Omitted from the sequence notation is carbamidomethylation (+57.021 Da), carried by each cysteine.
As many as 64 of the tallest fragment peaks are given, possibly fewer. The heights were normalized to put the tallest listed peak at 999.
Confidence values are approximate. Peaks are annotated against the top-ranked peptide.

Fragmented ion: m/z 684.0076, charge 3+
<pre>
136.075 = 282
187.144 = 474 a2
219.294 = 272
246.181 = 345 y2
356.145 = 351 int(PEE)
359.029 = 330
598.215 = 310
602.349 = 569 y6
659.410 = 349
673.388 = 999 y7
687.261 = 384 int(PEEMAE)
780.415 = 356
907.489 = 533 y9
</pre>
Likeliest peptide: LTPEEMAELESFAAADVVK
Estimated confidence: tentative

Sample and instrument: Derived from Cajanus cajan. Leaf proteomes of pod borer susceptible Cajanus cajan and resistant wild relative Cajanus platycarpus are compared after Helicoverpa armigera herbivory. The design likely includes control and herbivore-fed leaves at time points such as 96 h. The peptides come from proteins digested with trypsin. The instrument used was Q Exactive HF.